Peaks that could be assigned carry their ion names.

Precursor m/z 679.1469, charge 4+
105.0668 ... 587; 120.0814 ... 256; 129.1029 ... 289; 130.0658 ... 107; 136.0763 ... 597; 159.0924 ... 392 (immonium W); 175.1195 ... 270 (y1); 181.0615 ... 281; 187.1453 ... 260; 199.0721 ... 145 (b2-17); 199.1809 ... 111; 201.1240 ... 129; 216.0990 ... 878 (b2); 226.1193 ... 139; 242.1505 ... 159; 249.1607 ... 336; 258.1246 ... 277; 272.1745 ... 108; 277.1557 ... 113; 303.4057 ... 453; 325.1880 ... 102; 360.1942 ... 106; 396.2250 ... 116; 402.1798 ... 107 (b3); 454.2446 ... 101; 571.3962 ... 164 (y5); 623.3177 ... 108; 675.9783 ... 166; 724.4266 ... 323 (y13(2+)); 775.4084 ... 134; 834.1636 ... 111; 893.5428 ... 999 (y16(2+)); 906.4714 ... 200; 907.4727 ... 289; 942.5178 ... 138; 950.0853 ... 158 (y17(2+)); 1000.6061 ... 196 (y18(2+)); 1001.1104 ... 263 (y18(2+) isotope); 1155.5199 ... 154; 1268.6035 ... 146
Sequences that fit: {"SQWALQTLPLKPQRPVPSDIVIAR": 0.90}
Modifications: none | Formula: C124H205N35O33

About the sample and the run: The analysed material came from Drosophila melanogaster. Digestion of the proteins employed trypsin. Fragmentation was done with HCD.